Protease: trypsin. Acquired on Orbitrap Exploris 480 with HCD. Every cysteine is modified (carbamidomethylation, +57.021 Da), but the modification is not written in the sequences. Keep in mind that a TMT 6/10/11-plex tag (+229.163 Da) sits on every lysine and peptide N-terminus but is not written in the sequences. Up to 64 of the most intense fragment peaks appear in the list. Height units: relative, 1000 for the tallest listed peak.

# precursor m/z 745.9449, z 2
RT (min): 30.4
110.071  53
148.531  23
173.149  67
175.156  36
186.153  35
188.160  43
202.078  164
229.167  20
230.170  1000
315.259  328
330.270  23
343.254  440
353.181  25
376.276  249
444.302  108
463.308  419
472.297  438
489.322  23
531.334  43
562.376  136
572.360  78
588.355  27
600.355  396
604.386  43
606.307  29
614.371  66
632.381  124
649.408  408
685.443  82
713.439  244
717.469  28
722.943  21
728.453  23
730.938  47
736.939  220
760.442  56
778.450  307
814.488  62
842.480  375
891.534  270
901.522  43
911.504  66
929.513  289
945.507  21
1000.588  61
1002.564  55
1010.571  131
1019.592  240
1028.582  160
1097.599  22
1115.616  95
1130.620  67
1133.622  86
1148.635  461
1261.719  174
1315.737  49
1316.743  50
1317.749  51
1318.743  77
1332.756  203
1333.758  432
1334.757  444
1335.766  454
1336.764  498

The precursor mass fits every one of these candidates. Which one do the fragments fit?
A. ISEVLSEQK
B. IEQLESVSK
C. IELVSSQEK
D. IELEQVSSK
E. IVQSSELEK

Best fit: B
Matched b and y ions per candidate: 4 for A, 16 for B, 6 for C, 10 for D and 4 for E.

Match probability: 99%
Interpreted peaks: 230.170 (intact tag), 315.259 (a1), 343.254 (b1), 376.276 (y1), 444.302 (a2), 463.308 (y2), 472.297 (b2), 562.376 (y3), 572.360 (a3), 600.355 (b3), 632.381 (y4-NH3), 649.408 (y4), 685.443 (a4), 713.439 (b4), 736.939 (precursor-H2O++), 760.442 (y5-H2O), 778.450 (y5), 814.488 (a5), 842.480 (b5), 891.534 (y6), 901.522 (a6), 911.504 (b6-H2O), 929.513 (b6), 1000.588 (a7), 1002.564 (y7-NH3), 1010.571 (b7-H2O), 1019.592 (y7), 1028.582 (b7), 1097.599 (b8-H2O), 1115.616 (b8), 1130.620 (y8-H2O), 1148.635 (y8)